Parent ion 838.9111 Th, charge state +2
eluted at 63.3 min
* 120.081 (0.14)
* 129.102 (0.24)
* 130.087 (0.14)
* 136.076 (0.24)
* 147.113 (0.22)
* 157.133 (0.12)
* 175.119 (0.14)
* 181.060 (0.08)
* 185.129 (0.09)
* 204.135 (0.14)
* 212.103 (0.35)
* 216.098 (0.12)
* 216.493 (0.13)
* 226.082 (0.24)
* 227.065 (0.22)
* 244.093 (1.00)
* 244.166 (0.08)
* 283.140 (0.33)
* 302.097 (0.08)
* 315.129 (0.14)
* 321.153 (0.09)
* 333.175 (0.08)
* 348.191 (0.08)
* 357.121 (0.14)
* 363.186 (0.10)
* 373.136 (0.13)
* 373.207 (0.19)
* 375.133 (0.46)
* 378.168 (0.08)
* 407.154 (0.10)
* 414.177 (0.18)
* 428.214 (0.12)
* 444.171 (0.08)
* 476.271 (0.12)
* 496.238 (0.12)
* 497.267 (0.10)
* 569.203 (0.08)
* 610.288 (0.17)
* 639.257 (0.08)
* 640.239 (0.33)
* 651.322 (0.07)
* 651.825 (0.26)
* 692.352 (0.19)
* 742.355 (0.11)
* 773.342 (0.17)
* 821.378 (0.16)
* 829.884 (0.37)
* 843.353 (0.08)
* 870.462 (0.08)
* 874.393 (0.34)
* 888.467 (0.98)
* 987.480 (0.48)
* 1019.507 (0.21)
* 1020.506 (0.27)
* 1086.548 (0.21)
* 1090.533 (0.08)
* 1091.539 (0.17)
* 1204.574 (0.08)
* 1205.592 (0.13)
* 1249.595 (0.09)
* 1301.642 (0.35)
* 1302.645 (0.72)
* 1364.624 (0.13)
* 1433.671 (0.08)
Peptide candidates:
1. LAQDYVLTYNYEGK - 0.99
Mods: none | Molecular formula: C77H113N17O25 | Mass error: -1.0 ppm | Share of listed intensity explained: 27% | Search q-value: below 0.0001 | Residues whose order the peaks leave open: L1-A2
Explained peaks: 129.102 (y1-H2O); 130.087 (y1-NH3); 136.076 (imm Y); 147.113 (y1); 157.133 (a2); 185.129 (b2); 204.135 (y2); 315.129 (internal AQD); 333.175 (y3); 378.168 (internal DYV); 407.154 (internal QDY); 428.214 (b4); 496.238 (y4); 610.288 (y5); 773.342 (y6); 874.393 (y7); 987.480 (y8); 1086.548 (y9); 1249.595 (y10); 1364.624 (y11)
Probably mixed in: QDMPNAMPVSELTDK/2 at m/z 838.39, with 244.093 (b2); 363.186 (y3); 375.133 (b3); 476.271 (y4); 888.467 (y8); 1019.507 (y9); 1301.642 (y12)

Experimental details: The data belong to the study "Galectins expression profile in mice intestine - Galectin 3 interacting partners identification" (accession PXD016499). Sample from Mus musculus. The sample: strain: C57BL/6; material: jejunum enterocytes. Digestion of the proteins employed trypsin. Fragmentation mode: HCD.